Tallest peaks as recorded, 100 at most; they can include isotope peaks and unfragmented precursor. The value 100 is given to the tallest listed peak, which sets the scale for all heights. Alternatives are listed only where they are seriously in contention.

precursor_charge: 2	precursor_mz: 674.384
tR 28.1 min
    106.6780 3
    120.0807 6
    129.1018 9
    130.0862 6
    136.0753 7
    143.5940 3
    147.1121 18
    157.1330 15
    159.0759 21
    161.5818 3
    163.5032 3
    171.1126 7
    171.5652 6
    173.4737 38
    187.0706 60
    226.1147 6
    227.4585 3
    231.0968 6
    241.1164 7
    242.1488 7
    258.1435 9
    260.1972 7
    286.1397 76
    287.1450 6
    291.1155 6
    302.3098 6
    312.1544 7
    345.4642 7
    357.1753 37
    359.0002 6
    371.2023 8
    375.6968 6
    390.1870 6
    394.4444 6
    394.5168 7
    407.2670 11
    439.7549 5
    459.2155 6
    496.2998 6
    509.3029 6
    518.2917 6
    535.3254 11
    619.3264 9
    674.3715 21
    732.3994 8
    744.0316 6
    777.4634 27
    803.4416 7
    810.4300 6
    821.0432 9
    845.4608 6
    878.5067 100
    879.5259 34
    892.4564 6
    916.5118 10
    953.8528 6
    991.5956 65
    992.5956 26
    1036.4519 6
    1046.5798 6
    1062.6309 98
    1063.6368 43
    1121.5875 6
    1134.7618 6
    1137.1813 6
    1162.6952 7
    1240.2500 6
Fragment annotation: y1+ +K = 147.1121 | y2+ +L = 260.1972 | y3+ +F = 407.2670 | y4+ +Q = 535.3254 | y5+ +K[GG] = 777.4634 | y6+ +T = 878.5067 | y6++ = 439.7549 | y7+ +I = 991.5956 | y7++ = 496.2998 | y8+ +A = 1062.6309 | b2+ +DA = 187.0706 | b3+ +V = 286.1397 | b4+ +A = 357.1753 | y1-H2O+ = 129.1018 | y1-NH3+ = 130.0862 | y4-NH3+ = 518.2917 | a2+ = 159.0759 | a3+ = 258.1435 | internal-AV = 171.1126 | internal-AVA = 242.1488 | internal-K[GG]Q = 371.2023 | Imm-F = 120.0807 | b3+ isotope = 287.1450 | y7+ isotope = 992.5956 | y8+ isotope = 1063.6368
Proposed sequence: DAVAITK[GG]QFLK, 99%
Mods: a diglycine remnant of ubiquitin on K7
Theoretical neutral mass: 1346.7558 Da
Intensity explained: 66%
Bond coverage: 9 of 10
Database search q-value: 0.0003
Organism: Mus musculus
Order taken from the database: D1-A2

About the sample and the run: The sample derives from Mus musculus. Experimental condition: material: liver tissue; health: tumour-adjacent tissue. The digest was prepared with trypsin. The instrument in this experiment was Orbitrap Fusion; ions were fragmented by HCD.